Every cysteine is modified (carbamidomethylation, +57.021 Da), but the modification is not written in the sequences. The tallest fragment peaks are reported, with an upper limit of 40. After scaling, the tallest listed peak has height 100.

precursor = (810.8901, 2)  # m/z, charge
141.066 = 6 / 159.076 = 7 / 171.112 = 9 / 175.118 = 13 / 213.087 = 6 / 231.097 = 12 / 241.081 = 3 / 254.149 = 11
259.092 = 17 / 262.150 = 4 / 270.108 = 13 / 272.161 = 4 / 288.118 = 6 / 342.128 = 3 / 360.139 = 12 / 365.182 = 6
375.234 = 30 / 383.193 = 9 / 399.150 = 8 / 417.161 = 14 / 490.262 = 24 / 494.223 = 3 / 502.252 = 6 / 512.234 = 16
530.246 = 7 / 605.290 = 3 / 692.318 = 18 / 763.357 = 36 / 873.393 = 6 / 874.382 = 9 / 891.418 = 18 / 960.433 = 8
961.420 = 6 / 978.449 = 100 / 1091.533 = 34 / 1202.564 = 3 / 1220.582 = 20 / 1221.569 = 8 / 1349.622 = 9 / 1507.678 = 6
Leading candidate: LGTEEISQASDDLSR
Conf.: very strong, 99%
Modified residues: none; Chemical formula: C65H109N19O29; Matched intensity: 95%; Bonds covered: 14 of 14; Order not shown by the fragments: none
Peaks accounted for:
internal GT-H2O	141.066
internal GT	159.076
b2	171.112
y1	175.118
internal TE-H2O	213.087
internal TE	231.097
internal EE-H2O	241.081
b3-H2O	254.149
internal EE	259.092
y2	262.150
internal GTE-H2O	270.108
b3	272.161
internal GTE	288.118
internal TEE-H2O	342.128
internal TEE	360.139
y3	375.234
b4-H2O	383.193
internal GTEE	417.161
y4	490.262
a5	502.252
b5-H2O	512.234
b5	530.246
y5	605.290
y6	692.318
y7	763.357
y8-H2O	873.393
y8-NH3	874.382
y8	891.418
y9-H2O	960.433
y9-NH3	961.420
y9	978.449
y10	1091.533
y11-H2O	1202.564
y11	1220.582
y12	1349.622
y14	1507.678

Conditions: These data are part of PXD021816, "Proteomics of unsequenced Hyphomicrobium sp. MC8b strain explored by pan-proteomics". Derived from Hyphomicrobium sp. MC8b. Experimental condition: strain: MC8b; material: cells; medium: mineral minimal medium; time: exponential phase; genome: PRJEB40967. Digestion of the proteins employed trypsin. Instrument for these spectra: Q Exactive HF.